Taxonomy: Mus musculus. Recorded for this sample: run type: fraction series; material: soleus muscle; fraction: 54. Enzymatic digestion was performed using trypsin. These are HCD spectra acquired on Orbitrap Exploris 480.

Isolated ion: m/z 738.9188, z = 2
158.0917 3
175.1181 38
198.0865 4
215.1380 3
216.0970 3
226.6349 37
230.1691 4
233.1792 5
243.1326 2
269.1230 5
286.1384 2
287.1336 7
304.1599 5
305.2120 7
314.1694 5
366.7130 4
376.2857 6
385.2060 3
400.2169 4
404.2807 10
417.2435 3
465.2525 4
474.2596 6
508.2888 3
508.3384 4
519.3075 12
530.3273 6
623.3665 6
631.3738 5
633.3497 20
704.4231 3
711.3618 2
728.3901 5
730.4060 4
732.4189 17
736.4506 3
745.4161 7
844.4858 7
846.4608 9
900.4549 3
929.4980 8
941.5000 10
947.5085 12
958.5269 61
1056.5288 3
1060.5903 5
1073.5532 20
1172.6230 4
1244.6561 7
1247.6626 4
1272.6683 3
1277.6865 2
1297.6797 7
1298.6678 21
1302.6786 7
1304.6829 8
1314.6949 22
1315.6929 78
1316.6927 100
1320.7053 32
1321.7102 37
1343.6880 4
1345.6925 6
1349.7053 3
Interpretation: (tmtpro)-VDNVNTIIER (0.99)
Modifications: a TMTpro tag on the N-terminus; Chemical formula: C57[13C]7H110N16[15N]2O21; Calculated mass: 1475.8268 Da; Error: -2.6 ppm; Explained intensity: 40%; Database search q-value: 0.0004; Species: Mus musculus; Observed mass: 1475.823 Da
Peak identities: 175.1181 -> y_1, 304.1599 -> y_2, 417.2435 -> y_3, 530.3273 -> y_4, 631.3738 -> y_5, 745.4161 -> y_6, 844.4858 -> y_7, 958.5269 -> y_8, 1073.5532 -> y_9, 404.2807 -> b_1, 519.3075 -> b_2, 633.3497 -> b_3, 732.4189 -> b_4, 846.4608 -> b_5, 947.5085 -> b_6, 1060.5903 -> b_7, 158.0917 -> y_1-NH3, 287.1336 -> y_2-NH3, 400.2169 -> y_3-NH3, 728.3901 -> y_6-NH3, 941.5000 -> y_8-NH3, 1056.5288 -> y_9-NH3, 929.4980 -> b_6-H2O, 376.2857 -> a_1, 704.4231 -> a_4, 730.4060 -> p-NH3++, 305.2120 -> cleaved tag